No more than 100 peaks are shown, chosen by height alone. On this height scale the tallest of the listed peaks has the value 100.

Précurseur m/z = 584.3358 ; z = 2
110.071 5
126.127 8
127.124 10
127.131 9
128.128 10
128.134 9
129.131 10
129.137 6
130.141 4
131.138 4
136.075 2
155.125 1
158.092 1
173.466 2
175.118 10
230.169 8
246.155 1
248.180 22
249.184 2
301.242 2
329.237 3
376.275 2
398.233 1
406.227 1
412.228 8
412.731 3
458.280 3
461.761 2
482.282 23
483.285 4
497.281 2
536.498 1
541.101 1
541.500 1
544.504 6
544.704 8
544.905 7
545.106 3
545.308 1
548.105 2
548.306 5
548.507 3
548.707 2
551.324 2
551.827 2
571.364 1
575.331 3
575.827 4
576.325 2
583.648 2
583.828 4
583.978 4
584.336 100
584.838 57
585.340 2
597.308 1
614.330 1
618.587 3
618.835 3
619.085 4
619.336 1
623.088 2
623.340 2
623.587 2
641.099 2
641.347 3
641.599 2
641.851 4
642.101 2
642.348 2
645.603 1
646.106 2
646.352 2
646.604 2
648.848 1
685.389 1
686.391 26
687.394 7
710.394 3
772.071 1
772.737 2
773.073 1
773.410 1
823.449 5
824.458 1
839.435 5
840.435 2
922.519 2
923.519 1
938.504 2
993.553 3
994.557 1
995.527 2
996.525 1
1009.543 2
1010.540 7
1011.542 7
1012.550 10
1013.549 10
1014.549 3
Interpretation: (tmt)-VEIDHVAR (secure, 99%)
Mods: a TMT 6/10/11-plex tag on the N-terminus; Formula: C48[13C]4H87N14[15N]O15; Calculated mass: 1166.6611 Da; Intensity explained: 67%; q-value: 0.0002
Peak identities: 584.336 is precursor(2+), 584.838 is precursor(2+) M+1, 686.391 is b4, 482.282 is y4, 128.128 is reporter ion, 175.118 is y1, 127.124 is reporter ion, 129.131 is reporter ion, 128.134 is reporter ion, 127.131 is reporter ion, 230.169 is whole tag, 412.228 is b5(2+), 126.127 is reporter ion, 687.394 is b4 M+1, 129.137 is reporter ion, 110.071 is immonium H, 823.449 is b5, 839.435 is y7, 131.138 is reporter ion, 130.141 is reporter ion, 575.827 is precursor-17(2+), 483.285 is y4 M+1, 458.280 is b2, 575.331 is precursor-18(2+), 329.237 is b1, 993.553 is b7, 412.731 is b5(2+) M+1, 710.394 is y6, 922.519 is b6, 301.242 is a1, 585.340 is precursor(2+) M+2, 576.325 is precursor-17(2+) M+1, 497.281 is b7(2+), 840.435 is y7 M+1, 461.761 is b6(2+), 824.458 is b5 M+1, 994.557 is b7 M+1, 246.155 is y2, 571.364 is b3, 597.308 is y5, 158.092 is y1-17, 923.519 is b6 M+1

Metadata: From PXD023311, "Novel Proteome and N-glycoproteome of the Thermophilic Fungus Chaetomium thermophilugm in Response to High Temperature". This sample is of Thermochaetoides thermophila origin. Recorded for this sample: strain: CGMCC 3.17990; material: mycelium; medium: CCM medium; time: 3 days growth; temperature: 30, 50 and 55 °C mixed in one TMT set; fraction: 10. Digestion was done with trypsin. Note that the data were acquired on Q Exactive Plus with HCD fragmentation.